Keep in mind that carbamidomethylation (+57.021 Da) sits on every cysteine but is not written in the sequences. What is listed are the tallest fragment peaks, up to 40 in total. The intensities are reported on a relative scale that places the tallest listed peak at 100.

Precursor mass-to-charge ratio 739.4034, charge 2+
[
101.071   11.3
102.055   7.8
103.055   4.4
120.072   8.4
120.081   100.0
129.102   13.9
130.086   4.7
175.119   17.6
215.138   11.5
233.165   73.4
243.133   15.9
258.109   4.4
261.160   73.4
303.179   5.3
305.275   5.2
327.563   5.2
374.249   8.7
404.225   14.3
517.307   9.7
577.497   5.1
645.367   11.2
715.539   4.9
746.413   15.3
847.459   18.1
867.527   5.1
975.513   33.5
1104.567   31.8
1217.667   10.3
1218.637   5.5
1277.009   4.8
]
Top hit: FLLEQTTQLTQR
Confidence: 99%
Modifications: none; Chemical formula: C65H108N18O21; Precursor error: -0.9 ppm; Intensity explained: 88%; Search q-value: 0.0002; From protein: LysR family transcriptional regulator (H16_B0535, Q0K3U2); Organism: Cupriavidus necator
Assigned peaks:
[
101.071   11.3 <Q immonium>
102.055   7.8 <E immonium>
103.055   4.4 <?>
120.072   8.4 <?>
120.081   100.0 <F immonium>
129.102   13.9 <?>
130.086   4.7 <?>
175.119   17.6 <y1>
215.138   11.5 <LT internal>
233.165   73.4 <a2>
243.133   15.9 <LE internal>
258.109   4.4 <EQ internal>
261.160   73.4 <b2>
303.179   5.3 <y2>
305.275   5.2 <?>
327.563   5.2 <?>
374.249   8.7 <b3>
404.225   14.3 <y3>
517.307   9.7 <y4>
577.497   5.1 <?>
645.367   11.2 <y5>
715.539   4.9 <?>
746.413   15.3 <y6>
847.459   18.1 <y7>
867.527   5.1 <?>
975.513   33.5 <y8>
1104.567   31.8 <y9>
1217.667   10.3 <y10>
1218.637   5.5 <?>
1277.009   4.8 <?>
]

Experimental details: Species of origin: Cupriavidus necator H16. The sample: strain: Re2058/pCB113 (derived from H16); material: promoter pull-down eluate from crude protein extract; medium: mineral salts medium with canola oil and urea; treatment: promoter DNA pull-down. The digest was prepared with trypsin. Instrument | Q Exactive HF. Charge deconvolution was applied to those fragments whose charge was readable.